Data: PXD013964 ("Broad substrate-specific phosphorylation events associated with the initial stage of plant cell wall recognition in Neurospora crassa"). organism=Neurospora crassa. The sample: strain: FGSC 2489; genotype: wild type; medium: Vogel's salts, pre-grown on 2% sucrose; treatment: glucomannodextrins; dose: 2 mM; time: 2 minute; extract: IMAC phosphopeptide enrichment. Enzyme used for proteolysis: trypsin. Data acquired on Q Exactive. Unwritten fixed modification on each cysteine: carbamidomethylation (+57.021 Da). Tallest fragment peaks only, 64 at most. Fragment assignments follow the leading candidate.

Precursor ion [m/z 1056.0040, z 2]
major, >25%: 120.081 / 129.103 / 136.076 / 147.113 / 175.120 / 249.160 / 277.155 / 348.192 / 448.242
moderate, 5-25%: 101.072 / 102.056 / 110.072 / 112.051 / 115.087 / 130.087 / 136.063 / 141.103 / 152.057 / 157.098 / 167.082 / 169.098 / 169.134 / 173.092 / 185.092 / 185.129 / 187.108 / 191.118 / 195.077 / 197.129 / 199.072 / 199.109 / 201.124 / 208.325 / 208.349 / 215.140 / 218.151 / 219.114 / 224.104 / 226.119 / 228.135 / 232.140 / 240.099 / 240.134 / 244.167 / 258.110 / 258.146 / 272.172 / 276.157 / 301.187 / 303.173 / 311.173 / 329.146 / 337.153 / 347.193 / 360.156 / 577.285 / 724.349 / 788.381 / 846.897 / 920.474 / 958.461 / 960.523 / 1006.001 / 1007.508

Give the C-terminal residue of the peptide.
K, that is, lysine.

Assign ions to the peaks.
101.072 → immonium Q
102.056 → immonium E
120.081 → immonium F
129.103 → y1-18
130.087 → y1-17
136.076 → immonium Y
141.103 → internal-AP-28
147.113 → y1
157.098 → internal-PS-28
167.082 → internal-PS-18
169.098 → internal-AP
169.134 → internal-PV-28
173.092 → internal-TA
185.092 → internal-PS
185.129 → internal-IA
197.129 → internal-PV
240.134 → internal-AAP
249.160 → a2
258.146 → y2-18
276.157 → y2
277.155 → b2
329.146 → internal-PSGS
347.193 → y3
348.192 → b3
448.242 → y4
577.285 → y5
724.349 → y6
846.897 → y16(2+)
920.474 → y8
1007.508 → y9

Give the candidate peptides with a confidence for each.
YIAAPSGSQNDSPVFETAEK
Conf.: confident, 99%

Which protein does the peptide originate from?
Bifunctional purine biosynthesis protein (ad-5, Q7SDI1), residues 560 to 579.

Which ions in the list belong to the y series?
y1, y2, y3, y4, y5, y6, y8, y9 and y16.